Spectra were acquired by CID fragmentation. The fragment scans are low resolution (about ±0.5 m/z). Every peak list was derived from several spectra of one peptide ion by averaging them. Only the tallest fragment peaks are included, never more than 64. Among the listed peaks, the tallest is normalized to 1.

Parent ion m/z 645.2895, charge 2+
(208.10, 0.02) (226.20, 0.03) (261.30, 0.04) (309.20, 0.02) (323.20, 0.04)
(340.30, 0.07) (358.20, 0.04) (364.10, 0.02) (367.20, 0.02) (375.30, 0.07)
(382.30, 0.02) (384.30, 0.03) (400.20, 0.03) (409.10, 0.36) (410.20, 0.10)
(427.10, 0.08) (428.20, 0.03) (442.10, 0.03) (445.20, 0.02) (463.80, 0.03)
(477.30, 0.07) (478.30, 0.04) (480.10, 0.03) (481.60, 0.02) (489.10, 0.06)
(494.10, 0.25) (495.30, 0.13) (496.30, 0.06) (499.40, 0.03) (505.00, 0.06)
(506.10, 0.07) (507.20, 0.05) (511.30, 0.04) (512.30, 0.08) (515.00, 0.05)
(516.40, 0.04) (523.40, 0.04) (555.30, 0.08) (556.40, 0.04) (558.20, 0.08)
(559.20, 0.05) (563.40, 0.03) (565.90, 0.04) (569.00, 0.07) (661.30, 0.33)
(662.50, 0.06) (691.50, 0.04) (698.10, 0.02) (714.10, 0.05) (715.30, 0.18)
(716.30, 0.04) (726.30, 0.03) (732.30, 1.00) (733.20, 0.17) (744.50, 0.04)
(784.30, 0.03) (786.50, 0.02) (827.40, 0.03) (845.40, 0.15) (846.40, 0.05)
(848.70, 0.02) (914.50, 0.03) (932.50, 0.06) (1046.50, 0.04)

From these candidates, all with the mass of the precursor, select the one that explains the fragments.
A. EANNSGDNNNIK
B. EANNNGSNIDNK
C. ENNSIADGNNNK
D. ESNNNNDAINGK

Final answer: C, ENNSIADGNNNK.

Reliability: 0.99
Peak assignments:
- y3, 375.30
- y6, 661.30
- y7, 732.30
- y8, 845.40
- y9, 932.50
- y10, 1046.50
- b4, 445.20
- b5, 558.20
- y7-NH3, 715.30
- y8-H2O, 827.40
- y9-H2O, 914.50
- b4-H2O, 427.10
- b7-H2O, 726.30
- b8-NH3, 784.30
- y7 13C, 733.20
- y8 13C, 846.40